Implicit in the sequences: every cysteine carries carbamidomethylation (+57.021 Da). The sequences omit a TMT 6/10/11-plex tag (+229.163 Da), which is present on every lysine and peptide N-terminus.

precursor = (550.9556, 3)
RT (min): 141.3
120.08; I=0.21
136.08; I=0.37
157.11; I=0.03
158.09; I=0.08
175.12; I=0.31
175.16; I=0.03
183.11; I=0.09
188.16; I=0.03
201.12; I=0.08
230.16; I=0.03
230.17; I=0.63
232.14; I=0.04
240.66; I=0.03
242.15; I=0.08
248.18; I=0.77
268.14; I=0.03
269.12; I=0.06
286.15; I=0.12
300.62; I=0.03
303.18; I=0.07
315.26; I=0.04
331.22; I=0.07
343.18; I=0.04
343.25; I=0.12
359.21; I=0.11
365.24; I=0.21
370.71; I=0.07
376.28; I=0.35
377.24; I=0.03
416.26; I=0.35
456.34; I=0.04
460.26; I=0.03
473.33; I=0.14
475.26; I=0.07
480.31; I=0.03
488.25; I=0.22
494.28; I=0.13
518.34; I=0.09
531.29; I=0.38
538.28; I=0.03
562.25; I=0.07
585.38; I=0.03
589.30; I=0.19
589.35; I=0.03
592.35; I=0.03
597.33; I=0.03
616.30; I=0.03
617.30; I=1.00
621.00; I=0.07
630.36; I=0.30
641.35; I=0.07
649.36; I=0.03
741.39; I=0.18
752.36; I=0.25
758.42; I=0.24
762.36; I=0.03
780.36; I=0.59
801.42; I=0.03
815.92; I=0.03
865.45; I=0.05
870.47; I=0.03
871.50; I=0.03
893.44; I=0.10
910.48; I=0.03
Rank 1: EEEYLQVDLQR 0.99
Mods: only the fixed ones
Molecular formula: C69[13C]4H116N17[15N]O25
Calculated monoisotopic mass: 1649.8464 Da
Mass error: -0.8 ppm
Bond coverage: 10 of 10
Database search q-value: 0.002
From protein: Epithelial discoidin domain-containing receptor 1 (DDR1, Q08345)
Location: 83-93
Precursor neutral mass: 1649.845 Da
Fragment annotation:
- 136.08: immonium Y
- 157.11: y1-H2O
- 158.09: y1-NH3
- 175.12: y1
- 230.17: cleaved tag
- 242.15: LQ internal
- 286.15: y2-NH3
- 303.18: y2
- 331.22: a1
- 359.21: b1
- 370.71: y6-H2O 2+
- 416.26: y3
- 460.26: a2
- 488.25: b2
- 531.29: y4
- 589.30: a3
- 617.30: b3
- 630.36: y5
- 741.39: y6-NH3
- 752.36: a4
- 758.42: y6
- 762.36: b4-H2O
- 780.36: b4
- 865.45: a5
- 871.50: y7
- 893.44: b5

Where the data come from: Source species: Homo sapiens. Conditions of this sample: material: lung tissue; clinical group: never-smoker lung adenocarcinoma without EGFR or ALK alteration; extract: tryptic peptides, high-pH reversed-phase fraction, global proteome; fraction: 7. Peptides were generated by digestion with trypsin. The measurements used Q Exactive as the mass spectrometer and HCD for fragmentation.